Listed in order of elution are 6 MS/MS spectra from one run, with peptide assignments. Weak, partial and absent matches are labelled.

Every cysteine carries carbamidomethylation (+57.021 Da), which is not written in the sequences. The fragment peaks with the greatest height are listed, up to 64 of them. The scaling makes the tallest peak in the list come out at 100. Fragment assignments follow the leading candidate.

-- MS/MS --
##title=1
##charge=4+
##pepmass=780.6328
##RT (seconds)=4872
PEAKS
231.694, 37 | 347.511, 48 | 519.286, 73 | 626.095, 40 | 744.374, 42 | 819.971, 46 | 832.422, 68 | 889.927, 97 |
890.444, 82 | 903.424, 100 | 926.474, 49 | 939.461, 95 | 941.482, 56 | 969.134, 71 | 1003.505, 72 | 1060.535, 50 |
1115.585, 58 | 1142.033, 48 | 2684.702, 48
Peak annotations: 519.286 -> y(5), 832.422 -> y(15)^2, 889.927 -> y(16)^2, 939.461 -> y(17)^2, 1003.505 -> y(18)^2, 903.424 -> y(24)^3
Leading candidate: ITPVSDEEEIKVDTAMICSLRPDSTGVR with an M+1 precursor
Reliability: 0.60
Other candidates: another sequence or form, probability 0.40

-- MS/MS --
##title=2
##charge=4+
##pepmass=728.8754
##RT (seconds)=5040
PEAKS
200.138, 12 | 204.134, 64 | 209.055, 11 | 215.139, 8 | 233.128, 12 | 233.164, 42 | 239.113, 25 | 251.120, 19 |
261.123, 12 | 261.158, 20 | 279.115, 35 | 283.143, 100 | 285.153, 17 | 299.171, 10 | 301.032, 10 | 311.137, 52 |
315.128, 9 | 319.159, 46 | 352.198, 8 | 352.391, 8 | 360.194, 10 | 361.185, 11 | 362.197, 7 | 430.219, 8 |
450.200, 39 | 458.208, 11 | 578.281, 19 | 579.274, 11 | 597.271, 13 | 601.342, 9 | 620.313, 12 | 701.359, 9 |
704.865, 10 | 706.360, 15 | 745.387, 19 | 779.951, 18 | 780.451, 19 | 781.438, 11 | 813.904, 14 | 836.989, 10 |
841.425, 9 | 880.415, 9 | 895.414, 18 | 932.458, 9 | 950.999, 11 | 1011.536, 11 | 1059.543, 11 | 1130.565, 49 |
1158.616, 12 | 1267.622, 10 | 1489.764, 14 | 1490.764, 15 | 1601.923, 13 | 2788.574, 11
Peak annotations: 261.158 -> y(2), 362.197 -> y(3), 578.281 -> y(5), 706.360 -> y(6), 1489.764 -> y(13), 745.387 -> y(13)^2, 813.904 -> y(14)^2, 311.137 -> b(2), 458.208 -> b(3), 1059.543 -> y(9)-H2O, 1267.622 -> b(11)-H2O, 1158.616 -> b(20)-H2O^2, 283.143 -> a(2), 430.219 -> a(3), 1490.764 -> y(13) iso1
Leading candidate: FYFLAGPYVLNHPTTIEEIKSETNK with an M+1 precursor
Reliability: 0.90

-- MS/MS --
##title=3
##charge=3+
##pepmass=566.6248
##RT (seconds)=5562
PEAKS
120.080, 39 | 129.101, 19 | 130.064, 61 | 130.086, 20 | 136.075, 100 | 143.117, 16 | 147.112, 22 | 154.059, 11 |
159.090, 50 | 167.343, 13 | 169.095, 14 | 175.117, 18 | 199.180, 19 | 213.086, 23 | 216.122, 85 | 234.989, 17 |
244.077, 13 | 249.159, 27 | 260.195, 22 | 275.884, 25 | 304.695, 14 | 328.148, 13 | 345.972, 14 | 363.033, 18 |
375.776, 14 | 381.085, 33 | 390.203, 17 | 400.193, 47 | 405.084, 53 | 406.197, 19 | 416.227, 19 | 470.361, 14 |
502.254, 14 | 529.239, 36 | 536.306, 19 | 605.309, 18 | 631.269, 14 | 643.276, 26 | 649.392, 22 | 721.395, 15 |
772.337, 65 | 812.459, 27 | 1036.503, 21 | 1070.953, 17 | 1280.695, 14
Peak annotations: 147.112 -> y(1), 260.195 -> y(2), 536.306 -> y(4), 649.392 -> y(5), 812.459 -> y(6), 400.193 -> b(3), 529.239 -> b(4), 772.337 -> b(6), 129.101 -> y(1)-H2O, 130.086 -> y(1)-NH3, 390.203 -> internal-LEF, 406.197 -> internal-YLE, 120.080 -> imm. F, 136.075 -> imm. Y, 159.090 -> imm. W
Leading candidate: RQDEWGIYLEFLK with an M+1 precursor
Reliability: 0.99

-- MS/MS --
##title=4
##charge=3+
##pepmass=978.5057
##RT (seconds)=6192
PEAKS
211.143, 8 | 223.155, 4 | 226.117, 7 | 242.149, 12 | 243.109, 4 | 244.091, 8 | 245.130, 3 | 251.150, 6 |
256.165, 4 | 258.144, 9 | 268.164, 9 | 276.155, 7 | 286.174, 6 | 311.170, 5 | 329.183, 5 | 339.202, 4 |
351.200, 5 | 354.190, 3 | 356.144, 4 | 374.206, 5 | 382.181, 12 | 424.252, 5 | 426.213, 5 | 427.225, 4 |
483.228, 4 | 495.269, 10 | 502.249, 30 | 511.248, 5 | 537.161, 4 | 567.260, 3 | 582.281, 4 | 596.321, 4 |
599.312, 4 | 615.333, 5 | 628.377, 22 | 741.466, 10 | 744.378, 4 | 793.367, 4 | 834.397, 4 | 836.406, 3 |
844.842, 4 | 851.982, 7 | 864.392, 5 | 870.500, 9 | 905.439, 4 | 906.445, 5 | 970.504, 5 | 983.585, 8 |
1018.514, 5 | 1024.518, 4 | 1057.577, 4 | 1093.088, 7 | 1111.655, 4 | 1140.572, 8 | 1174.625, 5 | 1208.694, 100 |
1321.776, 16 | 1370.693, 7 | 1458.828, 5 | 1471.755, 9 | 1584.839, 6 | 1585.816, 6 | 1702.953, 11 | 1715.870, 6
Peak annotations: 628.377 -> y(6), 741.466 -> y(7), 870.500 -> y(8), 983.585 -> y(9), 1111.655 -> y(10), 1208.694 -> y(11), 1321.776 -> y(12), 1458.828 -> y(13), 1702.953 -> y(15), 851.982 -> y(15)^2, 1057.577 -> y(18)^2, 1093.088 -> y(19)^2, 1174.625 -> y(20)^2, 567.260 -> b(6)-H2O, 1370.693 -> b(25)-H2O^2, 211.143 -> internal-PL, 223.155 -> internal-HL-CO, 226.117 -> internal-PQ, 242.149 -> internal-QL, 244.091 -> internal-GEG, 245.130 -> internal-PF, 251.150 -> internal-HL, 268.164 -> internal-GPL, 286.174 -> internal-LTA, 339.202 -> internal-LPQ, 374.206 -> internal-PLY, 495.269 -> internal-PFHL
Leading candidate: MGEGPLYAFYTPFHLPQLEIPLTAAR with an M+1 precursor
Reliability: 0.90

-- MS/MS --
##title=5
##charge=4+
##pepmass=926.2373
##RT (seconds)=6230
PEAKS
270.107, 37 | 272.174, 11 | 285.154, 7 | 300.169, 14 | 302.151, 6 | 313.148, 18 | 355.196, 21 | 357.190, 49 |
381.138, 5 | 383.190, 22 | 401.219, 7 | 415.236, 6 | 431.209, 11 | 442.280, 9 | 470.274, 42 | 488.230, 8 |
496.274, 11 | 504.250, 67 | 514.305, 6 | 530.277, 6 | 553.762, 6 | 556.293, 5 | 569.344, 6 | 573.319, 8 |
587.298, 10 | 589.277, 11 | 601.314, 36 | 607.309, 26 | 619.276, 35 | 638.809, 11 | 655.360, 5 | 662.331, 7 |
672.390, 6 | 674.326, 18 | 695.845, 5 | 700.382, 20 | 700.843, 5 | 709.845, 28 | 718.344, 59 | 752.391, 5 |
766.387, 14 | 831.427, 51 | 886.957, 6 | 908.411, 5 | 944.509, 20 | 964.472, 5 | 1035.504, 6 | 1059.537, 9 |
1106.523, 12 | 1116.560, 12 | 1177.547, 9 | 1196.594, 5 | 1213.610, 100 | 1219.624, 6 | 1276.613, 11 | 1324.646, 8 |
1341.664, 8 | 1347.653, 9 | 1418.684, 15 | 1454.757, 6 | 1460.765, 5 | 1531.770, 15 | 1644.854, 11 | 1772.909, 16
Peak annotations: 504.250 -> y(5), 619.276 -> y(6), 718.344 -> y(7), 831.427 -> y(8), 944.509 -> y(9), 1059.537 -> y(10), 530.277 -> y(10)^2, 1116.560 -> y(11), 1213.610 -> y(12), 607.309 -> y(12)^2, 1341.664 -> y(13), 1454.757 -> y(14), 357.190 -> b(3), 470.274 -> b(4), 601.314 -> b(5), 700.382 -> b(6), 1196.594 -> y(12)-NH3, 1324.646 -> y(13)-NH3, 662.331 -> y(13)-H2O^2, 442.280 -> a(4), 573.319 -> a(5), 672.390 -> a(6), 270.107 -> internal-PGD, 272.174 -> internal-WI-CO, 300.169 -> internal-WI, 313.148 -> internal-PSGA, 383.190 -> internal-PGDI, 431.209 -> internal-WIM, 496.274 -> internal-PGDII
Leading candidate: AVWIMVPSGAPTEETVH[Oxidation]AVAALLQPGDIIVDGGNTR with an M+1 precursor
Reliability: 0.45
Other candidates: AVWIMVP[Oxidation]SGAPTEETVHAVAALLQPGDIIVDGGNTR with an M+1 precursor, probability 0.20; AVWIMVPSGAP[Oxidation]TEETVHAVAALLQPGDIIVDGGNTR with an M+1 precursor, probability 0.20
The site of the modification is ambiguous.

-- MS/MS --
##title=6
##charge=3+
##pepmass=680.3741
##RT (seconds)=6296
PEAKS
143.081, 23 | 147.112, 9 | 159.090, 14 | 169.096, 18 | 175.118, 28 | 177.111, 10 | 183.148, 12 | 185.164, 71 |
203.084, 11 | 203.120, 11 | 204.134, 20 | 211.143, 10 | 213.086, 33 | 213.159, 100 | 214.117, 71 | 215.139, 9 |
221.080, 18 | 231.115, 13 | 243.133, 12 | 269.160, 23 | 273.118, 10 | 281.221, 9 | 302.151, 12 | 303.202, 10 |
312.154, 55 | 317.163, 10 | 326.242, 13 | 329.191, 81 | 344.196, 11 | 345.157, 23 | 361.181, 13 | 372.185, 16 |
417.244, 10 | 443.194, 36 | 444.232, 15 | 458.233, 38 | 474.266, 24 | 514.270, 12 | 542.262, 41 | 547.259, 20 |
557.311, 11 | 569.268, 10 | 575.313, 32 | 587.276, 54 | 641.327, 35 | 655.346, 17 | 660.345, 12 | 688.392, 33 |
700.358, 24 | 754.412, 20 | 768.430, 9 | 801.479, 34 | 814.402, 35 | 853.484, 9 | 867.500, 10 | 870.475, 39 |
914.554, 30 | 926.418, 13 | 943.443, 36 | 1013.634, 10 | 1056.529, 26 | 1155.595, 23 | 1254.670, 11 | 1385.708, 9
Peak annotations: 175.118 -> y(1), 329.191 -> y(3), 458.233 -> y(4), 587.276 -> y(5), 700.358 -> y(6), 814.402 -> y(7), 943.443 -> y(8), 1056.529 -> y(9), 1155.595 -> y(10), 1254.670 -> y(11), 213.159 -> b(2), 326.242 -> b(3), 569.268 -> y(5)-H2O, 926.418 -> y(8)-NH3, 185.164 -> a(2), 312.154 -> internal-PDV
Leading candidate: VLIPDVM[Oxidation]VVIENLEEPGR with an M+1 precursor
Reliability: 0.90

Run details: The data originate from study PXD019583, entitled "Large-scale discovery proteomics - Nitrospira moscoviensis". The sample material stems from Nitrospira moscoviensis. The peptides result from digestion with trypsin. Spectrometer: Q Exactive.